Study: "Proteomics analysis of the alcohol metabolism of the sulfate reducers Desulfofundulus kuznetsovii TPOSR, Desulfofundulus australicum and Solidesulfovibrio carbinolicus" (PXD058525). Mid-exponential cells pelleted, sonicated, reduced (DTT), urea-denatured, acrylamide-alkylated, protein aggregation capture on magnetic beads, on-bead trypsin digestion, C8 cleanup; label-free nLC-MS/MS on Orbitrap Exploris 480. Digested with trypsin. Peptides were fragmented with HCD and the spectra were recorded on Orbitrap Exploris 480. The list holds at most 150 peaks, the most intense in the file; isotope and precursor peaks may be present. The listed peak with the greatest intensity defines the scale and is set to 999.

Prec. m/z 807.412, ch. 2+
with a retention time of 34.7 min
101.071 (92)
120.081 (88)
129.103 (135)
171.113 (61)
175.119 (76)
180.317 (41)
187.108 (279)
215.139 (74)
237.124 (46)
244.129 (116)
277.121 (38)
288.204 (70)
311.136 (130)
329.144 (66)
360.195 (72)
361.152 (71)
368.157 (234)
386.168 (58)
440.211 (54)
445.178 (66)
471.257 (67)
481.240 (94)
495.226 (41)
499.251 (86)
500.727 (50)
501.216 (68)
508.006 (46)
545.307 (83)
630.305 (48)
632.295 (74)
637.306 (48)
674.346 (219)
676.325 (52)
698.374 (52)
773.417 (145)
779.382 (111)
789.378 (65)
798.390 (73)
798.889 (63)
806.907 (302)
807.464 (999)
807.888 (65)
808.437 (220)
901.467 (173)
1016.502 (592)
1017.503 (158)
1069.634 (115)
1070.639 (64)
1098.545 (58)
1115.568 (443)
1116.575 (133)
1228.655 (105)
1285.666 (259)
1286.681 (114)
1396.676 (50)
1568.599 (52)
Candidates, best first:
1. EAQGLVDQVEQELR (prob. 99%)
Explained intensity: 49%; Bonds covered: 10 of 13; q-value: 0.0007; Neutral mass: 1612.809 Da; Cleavage: one end was not made by the enzyme; Order taken from the database: E1-Q3, Q11-E12
Fragment matches:
m/z 1016.502: y8
m/z 1115.568: y9
m/z 1285.666: y11
m/z 368.157: b4-H2O
m/z 674.346: y5
m/z 901.467: y7
m/z 1017.503: y8 M+1
m/z 773.417: y6
m/z 1116.575: y9 M+1
m/z 311.136: b3-H2O
m/z 1286.681: y11 M+1
m/z 1228.655: y10
m/z 481.240: b5-H2O
m/z 101.071: imm Q
m/z 499.251: b5
m/z 545.307: y4
m/z 175.119: y1
m/z 288.204: y2
m/z 471.257: a5
m/z 329.144: b3
m/z 171.113: internal-GL
m/z 1098.545: y9-NH3
m/z 386.168: b4
m/z 698.374: y12-H2O^2+